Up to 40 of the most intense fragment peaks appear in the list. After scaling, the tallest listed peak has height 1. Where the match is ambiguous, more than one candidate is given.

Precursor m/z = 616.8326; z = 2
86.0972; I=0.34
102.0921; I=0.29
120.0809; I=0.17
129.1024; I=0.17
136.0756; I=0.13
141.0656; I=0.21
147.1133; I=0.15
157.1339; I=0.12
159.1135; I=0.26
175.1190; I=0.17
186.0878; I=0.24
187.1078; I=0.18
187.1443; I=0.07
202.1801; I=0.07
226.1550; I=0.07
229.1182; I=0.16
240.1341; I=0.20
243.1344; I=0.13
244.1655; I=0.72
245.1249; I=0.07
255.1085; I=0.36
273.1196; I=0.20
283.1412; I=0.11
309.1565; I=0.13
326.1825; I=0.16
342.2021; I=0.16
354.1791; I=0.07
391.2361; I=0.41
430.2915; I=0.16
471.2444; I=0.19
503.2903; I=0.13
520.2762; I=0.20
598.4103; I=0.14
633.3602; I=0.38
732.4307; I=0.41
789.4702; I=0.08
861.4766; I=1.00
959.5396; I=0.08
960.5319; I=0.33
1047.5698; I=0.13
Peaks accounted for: 86.0972 [imm L/I], 120.0809 [imm F], 129.1024 [y(1)-H2O], 147.1133 [y(1)], 159.1135 [internal SV-CO], 186.0878 [b(3)], 187.1078 [internal SV], 226.1550 [y(2)-H2O], 229.1182 [internal VE], 243.1344 [internal IE], 244.1655 [y(2)], 245.1249 [a(4)], 255.1085 [b(4)-H2O], 273.1196 [b(4)], 342.2021 [internal EVI], 354.1791 [b(5)-H2O], 391.2361 [y(3)], 471.2444 [internal EVIE], 520.2762 [y(4)], 633.3602 [y(5)], 732.4307 [y(6)], 861.4766 [y(7)], 960.5319 [y(8)], 1047.5698 [y(9)]
Sequence: GGASVEVIEFPK
Match probability: 99%
Competing matches: none
Formula: C56H89N13O18
Monoisotopic mass: 1231.6449 Da
Mass error: +4.7 ppm
Share of listed intensity explained: 74%
Bond coverage: 9 of 11
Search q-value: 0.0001
Observed mass: 1231.651 Da
Residues the ladder does not order: G1-A3

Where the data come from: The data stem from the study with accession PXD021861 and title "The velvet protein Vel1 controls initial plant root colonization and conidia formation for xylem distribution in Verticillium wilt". organism=Verticillium dahliae JR2. Mycelium grown 72 h in potato dextrose medium; lysate GFP-Trap pull-down, glycine elution, chloroform-methanol precipitation, RapiGest, trypsin digestion, StageTip cleanup; nanoLC on PepMap C18 50 cm column, Q Exactive HF, HCD, label-free quantification. Experimental condition: strain: JR2; material: mycelium; medium: potato dextrose medium; time: 72 h growth; extract: GFP-Trap affinity pull-down. Enzyme used for proteolysis: trypsin. Acquisition was done on Q Exactive HF. The software merged each recognised isotope cluster into one peak at charge 1.